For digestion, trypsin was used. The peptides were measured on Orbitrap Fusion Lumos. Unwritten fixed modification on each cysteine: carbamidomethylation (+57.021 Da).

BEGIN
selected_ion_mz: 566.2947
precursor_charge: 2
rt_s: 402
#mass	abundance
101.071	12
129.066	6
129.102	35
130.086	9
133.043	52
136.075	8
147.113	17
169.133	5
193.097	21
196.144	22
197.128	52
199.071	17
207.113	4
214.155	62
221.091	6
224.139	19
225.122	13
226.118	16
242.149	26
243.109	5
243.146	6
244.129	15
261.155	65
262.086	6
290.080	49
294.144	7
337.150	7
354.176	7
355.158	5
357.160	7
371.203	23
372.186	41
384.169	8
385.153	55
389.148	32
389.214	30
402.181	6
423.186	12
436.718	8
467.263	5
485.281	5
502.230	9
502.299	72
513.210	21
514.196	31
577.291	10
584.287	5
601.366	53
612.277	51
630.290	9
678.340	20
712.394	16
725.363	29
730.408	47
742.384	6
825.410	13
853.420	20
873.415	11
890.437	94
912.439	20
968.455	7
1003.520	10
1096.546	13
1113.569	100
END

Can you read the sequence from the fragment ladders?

Neutral mass 1130.575 Da (precursor m/z 566.2947, 2+).

y fragments, read from the C-terminus, starting with one water and one proton (19.018):
y1 147.113: +128.095 = K
y2 261.155: +114.042 = N
y3 389.214: +128.059 = Q
y4 502.299: +113.085 = L/I
y5 601.366: +99.067 = V
y6 730.408: +129.042 = E
y7 890.437: +160.029 = C(+57.02)
y8 1003.520: +113.083 = L/I
Difference between MH+ and the last y ion: 128.06 = Q

The b-ion series, read from the N-terminus, with a start of 1.007 (one proton):
b2 242.149: +241.142 = a gap that may be L/I + Q (this step gives no order)
b3 402.181: +160.032 = C(+57.02)
b5 630.290: +228.109 = a gap that may be D + L/I, or E + V, or M + P (this step gives no order)

It matches QLCEVLQNK, which is 1130.575 Da by calculation. The ladders do not distinguish L from I.

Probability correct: 0.99
Annotation: [(890.437, "y7"), (502.299, "y4"), (261.155, "y2"), (214.155, "a2"), (385.153, "b3-NH3"), (601.366, "y5"), (133.043, "immonium C(cam)"), (612.277, "b5-H2O"), (290.080, "internal CE"), (730.408, "y6"), (372.186, "y3-NH3"), (129.102, "y1-H2O"), (389.148, "internal CEV"), (514.196, "b4-NH3"), (389.214, "y3"), (725.363, "b6-H2O"), (242.149, "b2"), (371.203, "y3-H2O"), (513.210, "b4-H2O"), (853.420, "b7-H2O"), (224.139, "b2-H2O"), (147.113, "y1"), (712.394, "y6-H2O"), (244.129, "y2-NH3"), (225.122, "b2-NH3"), (101.071, "a1"), (873.415, "y7-NH3"), (1003.520, "y8"), (130.086, "y1-NH3"), (630.290, "b5"), (502.230, "internal LCEV"), (384.169, "b3-H2O"), (436.718, "y7-H2O++"), (968.455, "b8-NH3"), (402.181, "b3"), (262.086, "internal CE-CO"), (243.146, "y2-H2O"), (243.109, "internal QN")]